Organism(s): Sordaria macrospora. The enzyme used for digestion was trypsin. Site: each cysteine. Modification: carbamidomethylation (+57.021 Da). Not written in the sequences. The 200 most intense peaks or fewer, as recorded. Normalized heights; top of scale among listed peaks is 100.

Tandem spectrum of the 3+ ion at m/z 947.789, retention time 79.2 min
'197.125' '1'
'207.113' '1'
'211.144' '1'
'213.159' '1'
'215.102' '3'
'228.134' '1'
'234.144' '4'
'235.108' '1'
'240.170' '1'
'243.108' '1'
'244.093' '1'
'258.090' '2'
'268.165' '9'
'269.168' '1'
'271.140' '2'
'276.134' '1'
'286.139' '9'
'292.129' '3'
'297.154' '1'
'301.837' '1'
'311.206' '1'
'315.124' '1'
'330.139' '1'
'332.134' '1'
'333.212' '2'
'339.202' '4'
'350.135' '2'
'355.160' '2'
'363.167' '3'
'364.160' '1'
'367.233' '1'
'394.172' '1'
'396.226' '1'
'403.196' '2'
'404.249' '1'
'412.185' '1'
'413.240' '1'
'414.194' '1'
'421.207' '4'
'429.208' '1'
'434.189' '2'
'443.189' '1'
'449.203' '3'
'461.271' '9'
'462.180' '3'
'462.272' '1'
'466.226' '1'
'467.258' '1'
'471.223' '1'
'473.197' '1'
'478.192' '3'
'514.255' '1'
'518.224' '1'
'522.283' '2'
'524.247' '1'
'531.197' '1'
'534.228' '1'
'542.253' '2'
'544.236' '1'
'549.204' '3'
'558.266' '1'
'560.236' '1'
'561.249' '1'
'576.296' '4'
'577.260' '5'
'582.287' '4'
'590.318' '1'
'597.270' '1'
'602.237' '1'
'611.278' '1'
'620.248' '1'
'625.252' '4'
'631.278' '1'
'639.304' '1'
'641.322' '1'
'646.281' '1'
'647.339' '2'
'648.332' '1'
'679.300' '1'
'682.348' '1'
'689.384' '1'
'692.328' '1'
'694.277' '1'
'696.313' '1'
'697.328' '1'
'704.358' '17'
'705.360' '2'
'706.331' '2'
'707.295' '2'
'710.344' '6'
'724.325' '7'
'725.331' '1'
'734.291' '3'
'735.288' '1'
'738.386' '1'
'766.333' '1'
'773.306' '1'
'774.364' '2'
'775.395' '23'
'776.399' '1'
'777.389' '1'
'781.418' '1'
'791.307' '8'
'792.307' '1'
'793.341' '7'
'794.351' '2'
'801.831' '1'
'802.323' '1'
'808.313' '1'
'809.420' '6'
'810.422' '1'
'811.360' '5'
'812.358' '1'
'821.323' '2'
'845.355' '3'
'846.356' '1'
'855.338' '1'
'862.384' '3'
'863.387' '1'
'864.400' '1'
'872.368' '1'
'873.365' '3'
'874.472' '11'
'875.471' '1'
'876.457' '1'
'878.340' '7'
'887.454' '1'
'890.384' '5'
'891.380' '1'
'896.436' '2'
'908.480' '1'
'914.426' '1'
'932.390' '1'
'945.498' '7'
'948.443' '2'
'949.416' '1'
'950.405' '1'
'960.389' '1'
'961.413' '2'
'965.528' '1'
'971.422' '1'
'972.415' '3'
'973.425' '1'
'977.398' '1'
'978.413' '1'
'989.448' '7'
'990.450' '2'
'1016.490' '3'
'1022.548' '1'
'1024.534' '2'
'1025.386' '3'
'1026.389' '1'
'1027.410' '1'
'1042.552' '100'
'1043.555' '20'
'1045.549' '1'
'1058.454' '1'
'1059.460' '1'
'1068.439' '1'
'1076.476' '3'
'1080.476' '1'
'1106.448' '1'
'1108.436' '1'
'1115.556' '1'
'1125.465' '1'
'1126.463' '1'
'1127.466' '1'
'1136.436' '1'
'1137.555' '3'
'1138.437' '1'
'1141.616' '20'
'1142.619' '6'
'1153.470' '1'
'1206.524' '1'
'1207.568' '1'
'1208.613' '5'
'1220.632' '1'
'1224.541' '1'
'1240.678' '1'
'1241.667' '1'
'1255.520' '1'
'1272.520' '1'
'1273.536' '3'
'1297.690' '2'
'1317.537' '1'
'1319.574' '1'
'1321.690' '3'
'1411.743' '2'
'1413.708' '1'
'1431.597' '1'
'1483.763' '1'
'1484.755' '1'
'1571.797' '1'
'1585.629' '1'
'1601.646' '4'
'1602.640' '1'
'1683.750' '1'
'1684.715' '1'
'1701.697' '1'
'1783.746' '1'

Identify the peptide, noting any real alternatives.
VDAYQFSPCGFSANGVVPAVAGADGAVSK, 0.99

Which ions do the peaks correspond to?
207.113 = internal AY-28, 215.102 = b2, 228.134 = internal VAG, 234.144 = y2, 235.108 = internal AY, 243.108 = internal ANG, 244.093 = internal GAD, 258.090 = internal PC, 268.165 = internal VPA, 269.168 = internal VPA+i, 271.140 = internal NGV, 276.134 = internal QF, 286.139 = b3, 292.129 = internal YQ, 330.139 = internal SANG, 333.212 = y3, 339.202 = internal PAVA, 350.135 = internal DAY, 363.167 = internal AYQ, 367.233 = internal VVPA, 396.226 = internal PAVAG, 404.249 = y4, 421.207 = a4, 449.203 = b4, 461.271 = y5, 462.180 = internal PCGF, 462.272 = y5+i, 467.258 = internal PAVAGA, 478.192 = internal DAYQ, 560.236 = b5-17, 576.296 = y6, 577.260 = b5, 620.248 = internal PCGFSA, 647.339 = y7, 704.358 = y8, 705.360 = y8+i, 707.295 = b6-17, 724.325 = b6, 725.331 = b6+i, 775.395 = y9, 776.399 = y9+i, 793.341 = b7-18, 794.351 = b7-18+i, 811.360 = b7, 812.358 = b7+i, 887.454 = y20^2, 945.498 = y11, 1024.534 = y12-18, 1042.552 = y12, 1043.555 = y12+i, 1068.439 = b9, 1108.436 = b10-17, 1125.465 = b10, 1126.463 = b10+i, 1127.466 = b10+2i, 1141.616 = y13, 1142.619 = y13+i, 1240.678 = y14, 1255.520 = b11-17, 1272.520 = b11, 1411.743 = y16
Probably co-isolated: VLAEYLANGYLVADSGLK [z=2] - 213.159 = b2, 413.240 = b4, 689.384 = b6, 965.528 = y9, 1022.548 = y10